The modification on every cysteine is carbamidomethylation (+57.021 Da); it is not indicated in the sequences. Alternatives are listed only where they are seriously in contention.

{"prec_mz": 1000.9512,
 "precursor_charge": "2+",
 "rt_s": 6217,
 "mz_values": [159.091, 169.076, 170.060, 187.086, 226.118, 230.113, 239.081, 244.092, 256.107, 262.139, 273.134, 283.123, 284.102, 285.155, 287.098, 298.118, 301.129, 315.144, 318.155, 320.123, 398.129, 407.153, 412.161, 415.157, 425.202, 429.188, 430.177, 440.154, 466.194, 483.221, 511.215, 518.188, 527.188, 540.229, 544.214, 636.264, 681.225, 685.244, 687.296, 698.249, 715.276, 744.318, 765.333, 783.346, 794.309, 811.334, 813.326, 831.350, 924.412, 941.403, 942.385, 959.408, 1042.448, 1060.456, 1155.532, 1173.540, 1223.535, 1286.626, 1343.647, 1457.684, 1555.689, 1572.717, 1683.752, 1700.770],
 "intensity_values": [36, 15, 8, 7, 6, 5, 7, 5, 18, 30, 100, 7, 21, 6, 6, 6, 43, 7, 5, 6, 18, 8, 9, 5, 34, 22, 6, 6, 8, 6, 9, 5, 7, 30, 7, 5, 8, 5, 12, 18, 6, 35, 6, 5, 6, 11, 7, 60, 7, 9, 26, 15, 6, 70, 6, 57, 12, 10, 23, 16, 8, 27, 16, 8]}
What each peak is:
  159.091 W immonium
  230.113 internal TQ
  244.092 internal QD
  262.139 y2
  273.134 a2
  284.102 b2-17
  285.155 internal NGL
  287.098 internal DNG
  301.129 b2
  315.144 internal WQ
  320.123 internal GFD
  407.153 internal SGFD
  412.161 b3-17
  415.157 internal QDNG
  425.202 y3
  429.188 b3
  527.188 b4-17
  540.229 y4
  544.214 b4
  687.296 y5
  698.249 b6-17
  715.276 b6
  744.318 y6
  811.334 b7-17
  831.350 y7
  924.412 b8-17
  941.403 y8-18
  942.385 y8-17
  959.408 y8
  1042.448 y9-18
  1060.456 y9
  1155.532 y10-18
  1173.540 y10
  1286.626 y11
  1343.647 y12
  1457.684 y13
  1555.689 y14-17
  1572.717 y14
  1683.752 y15-17
  1700.770 y15
Possible sequences:
1) NWQDNGLLTQSGFDYDK | 99%
Molecular formula: C88H125N23O31
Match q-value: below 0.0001
Organism: Ruegeria pomeroyi
Residues whose order the peaks leave open: N1-W2, D16-K17

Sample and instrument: The study's record names Alteromonas macleodii and Ruegeria pomeroyi DSS-3. Experimental condition: strain: DSS-3; material: cells; medium: acetate. Protein cleavage by trypsin. Which instrument? Orbitrap Fusion.